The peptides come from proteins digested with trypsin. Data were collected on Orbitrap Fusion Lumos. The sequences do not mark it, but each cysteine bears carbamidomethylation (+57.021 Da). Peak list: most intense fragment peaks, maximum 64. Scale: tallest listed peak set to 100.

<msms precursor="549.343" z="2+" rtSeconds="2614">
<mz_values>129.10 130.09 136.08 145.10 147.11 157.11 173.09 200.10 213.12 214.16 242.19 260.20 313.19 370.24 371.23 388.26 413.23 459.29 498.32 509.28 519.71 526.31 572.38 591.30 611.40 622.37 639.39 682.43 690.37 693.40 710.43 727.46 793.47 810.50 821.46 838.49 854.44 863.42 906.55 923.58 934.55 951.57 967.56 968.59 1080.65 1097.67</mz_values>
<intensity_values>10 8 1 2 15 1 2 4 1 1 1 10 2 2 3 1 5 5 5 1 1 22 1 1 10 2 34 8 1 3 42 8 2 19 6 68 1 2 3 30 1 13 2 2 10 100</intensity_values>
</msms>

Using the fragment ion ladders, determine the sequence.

Converting the precursor at m/z 549.343 (2+) to neutral mass gives 1096.671 Da.

The y ladder begins at 19.018 (water plus a proton) and is read from the C-terminus:
y1 147.11: +128.09 = K
y2 260.20: +113.09 = L/I
y3 388.26: +128.06 = Q
y4 459.29: +71.03 = A
y5 572.38: +113.09 = L/I
Remainder from the last y ion to MH+: 525.30 = an unresolved gap

The b ladder begins at 1.007 (a proton) and is read from the N-terminus:
b 413.23: +412.22 = an unresolved gap
b 526.31: +113.08 = L/I
b 639.39: +113.08 = L/I
b 710.43: +71.04 = A
b 838.49: +128.06 = Q
b 951.57: +113.08 = L/I
From the end of the b ladder to the whole peptide (MH+, less water): 128.10 = K

What the steps support is [412.22 Da]LLAQLK; they leave the rest open. L = Leu or Ile.

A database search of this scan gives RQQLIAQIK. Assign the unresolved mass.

RQQ weighs 412.218, for the gap of 412.22.
Its calculated mass is 1096.672 Da, and the precursor gives 1096.671.

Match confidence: secure, 99%
Fragment matches:
129.10,y1-H2O
130.09,y1-NH3
147.11,y1
200.10,int(AQ)
242.19,y2-H2O
260.20,y2
313.19,int(IAQ)
370.24,y3-H2O
371.23,y3-NH3
388.26,y3
413.23,b3
459.29,y4
498.32,a4
509.28,b4-NH3
526.31,b4
572.38,y5
611.40,a5
622.37,b5-NH3
639.39,b5
682.43,a6
693.40,b6-NH3
710.43,b6
810.50,a7
821.46,b7-NH3
838.49,b7
923.58,a8
934.55,b8-NH3
951.57,b8
1097.67,precursor